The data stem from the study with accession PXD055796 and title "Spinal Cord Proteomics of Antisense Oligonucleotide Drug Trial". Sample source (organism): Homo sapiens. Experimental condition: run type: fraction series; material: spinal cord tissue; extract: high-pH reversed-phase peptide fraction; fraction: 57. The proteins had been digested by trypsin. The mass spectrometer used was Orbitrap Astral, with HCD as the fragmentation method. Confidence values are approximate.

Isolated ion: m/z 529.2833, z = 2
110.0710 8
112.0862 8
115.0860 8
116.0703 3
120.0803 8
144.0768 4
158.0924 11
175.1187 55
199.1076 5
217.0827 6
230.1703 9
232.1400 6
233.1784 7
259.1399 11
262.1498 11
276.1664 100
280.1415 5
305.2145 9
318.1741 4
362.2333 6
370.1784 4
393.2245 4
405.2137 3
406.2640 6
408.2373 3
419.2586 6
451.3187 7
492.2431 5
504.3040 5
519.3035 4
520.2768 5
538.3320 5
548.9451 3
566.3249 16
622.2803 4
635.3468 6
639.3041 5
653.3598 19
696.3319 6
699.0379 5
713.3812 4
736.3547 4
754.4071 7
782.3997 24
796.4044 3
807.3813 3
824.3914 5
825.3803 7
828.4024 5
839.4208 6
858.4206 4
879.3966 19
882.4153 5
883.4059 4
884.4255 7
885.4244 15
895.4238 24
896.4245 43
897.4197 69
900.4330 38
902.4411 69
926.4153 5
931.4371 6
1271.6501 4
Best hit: [+304.2071]-GGFSETR
Match confidence: secure
Modified residues: a TMTpro tag on the N-terminus; Elemental formula: C39[13C]7H73N11[15N]2O15; Error: -0.4 ppm; Explained intensity: 41%; Bonds covered: 6 of 6; Organism: Homo sapiens; Neutral mass: 1056.552 Da; Residues the ladder does not order: none
Fragment matches: 112.0862 (imm R-NH3), 120.0803 (imm F), 158.0924 (y1-NH3), 175.1187 (y1), 259.1399 (y2-NH3), 276.1664 (y2), 305.2145 (cleaved tag), 362.2333 (b1), 405.2137 (y3), 419.2586 (b2), 492.2431 (y4), 520.2768 (prec-H2O 2+), 538.3320 (a3), 566.3249 (b3), 622.2803 (y5-NH3), 635.3468 (b4-H2O), 639.3041 (y5), 653.3598 (b4), 696.3319 (y6), 754.4071 (a5), 782.3997 (b5)